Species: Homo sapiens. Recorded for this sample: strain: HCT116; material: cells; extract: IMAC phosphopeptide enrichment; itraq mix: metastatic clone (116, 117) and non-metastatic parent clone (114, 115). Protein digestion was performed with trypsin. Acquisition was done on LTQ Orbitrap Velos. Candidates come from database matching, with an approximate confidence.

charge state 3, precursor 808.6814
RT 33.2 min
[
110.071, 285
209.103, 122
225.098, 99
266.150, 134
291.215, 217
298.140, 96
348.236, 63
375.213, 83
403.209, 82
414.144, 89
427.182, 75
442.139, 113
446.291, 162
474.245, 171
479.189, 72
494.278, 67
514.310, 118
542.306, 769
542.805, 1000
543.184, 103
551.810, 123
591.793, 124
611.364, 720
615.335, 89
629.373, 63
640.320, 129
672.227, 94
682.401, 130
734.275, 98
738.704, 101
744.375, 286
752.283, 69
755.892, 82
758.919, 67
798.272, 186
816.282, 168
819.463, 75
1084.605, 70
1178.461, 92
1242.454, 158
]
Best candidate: (ac)-M(ox)DHTEGSPAEEPPAHAPS(ph)PGK(itraq4)
Assignment confidence: 0.98
PTMs: acetylation on the N-terminus, oxidation on M1, phosphorylation on S18 and an iTRAQ 4-plex tag on K21 | Molecular formula: C96[13C]3H151N27[15N]O39PS | Theoretical neutral mass: 2423.0223 Da | Precursor mass error: +0.0 ppm | Bonds covered: 7 of 20 | Neutral mass: 2423.022 Da
Identified fragments: 110.071 -> immonium H, 209.103 -> internal-AH, 266.150 -> internal-PPA, 291.215 -> y1+, 298.140 -> internal-PAE, 348.236 -> y2+, 403.209 -> internal-PPAH, 414.144 -> a3+, 427.182 -> internal-PAEE, 442.139 -> b3+, 474.245 -> internal-PPAHA, 479.189 -> b4-CH4SO+, 494.278 -> y9-H3PO4++, 514.310 -> y4-H3PO4+, 542.805 -> y10-H3PO4++, 543.184 -> b4+, 591.793 -> y10++, 611.364 -> y5-H3PO4+, 672.227 -> b5+, 682.401 -> y6-H3PO4+, 752.283 -> b7-CH4SO+, 755.892 -> y14-H3PO4++, 798.272 -> b7-H2O+, 816.282 -> b7+, 819.463 -> y7-H3PO4+, 1084.605 -> y10-H3PO4+, 1178.461 -> b11-CH4SO+, 1242.454 -> b11+